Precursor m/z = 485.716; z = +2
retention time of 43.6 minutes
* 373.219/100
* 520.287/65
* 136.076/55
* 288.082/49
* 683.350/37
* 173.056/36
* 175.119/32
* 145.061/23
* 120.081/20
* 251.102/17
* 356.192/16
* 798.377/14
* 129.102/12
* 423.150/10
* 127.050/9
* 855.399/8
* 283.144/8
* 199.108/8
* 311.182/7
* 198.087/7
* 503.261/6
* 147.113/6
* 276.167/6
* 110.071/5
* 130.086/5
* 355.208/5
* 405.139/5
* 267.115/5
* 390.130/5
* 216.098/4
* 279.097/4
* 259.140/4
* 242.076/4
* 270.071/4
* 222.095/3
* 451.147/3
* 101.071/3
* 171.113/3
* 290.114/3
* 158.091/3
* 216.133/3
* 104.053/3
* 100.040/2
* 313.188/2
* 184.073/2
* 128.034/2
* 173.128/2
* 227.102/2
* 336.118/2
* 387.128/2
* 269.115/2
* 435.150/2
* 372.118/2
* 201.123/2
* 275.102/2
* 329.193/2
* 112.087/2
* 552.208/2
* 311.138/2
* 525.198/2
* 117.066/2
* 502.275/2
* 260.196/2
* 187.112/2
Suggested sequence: N(+0.98)GDYFPTR (99%)
Calculated monoisotopic mass: 969.4192 Da; Share of listed intensity explained: 81%; Bonds covered: 7 of 7; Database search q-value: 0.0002; From protein: 26S proteasome non-ATPase regulatory subunit 4 (Rpn10, P55035); Protein positions: 18-25; Taxon: Drosophila melanogaster; Order not shown by the fragments: none
Fragment assignments: imm. R-NH3 (112.087); imm. F (120.081); imm. Y (136.076); a2 (145.061); y1-NH3 (158.091); int(PT-CO) (171.113); b2 (173.056); y1 (175.119); int(PT) (199.108); int(DY-CO) (251.102); y2-NH3 (259.140); b3-H2O (270.071); y2 (276.167); int(DY) (279.097); int(YF-CO) (283.144); b3 (288.082); int(YF) (311.138); int(GDY) (336.118); y3-H2O (355.208); y3-NH3 (356.192); y3 (373.219); a4 (423.150); b4 (451.147); y4-H2O (502.275); y4-NH3 (503.261); y4 (520.287); y5 (683.350); y6 (798.377); y7 (855.399)

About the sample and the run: Sample: Drosophila melanogaster. Protein cleavage by trypsin. Note that the data were acquired on Q Exactive with HCD fragmentation.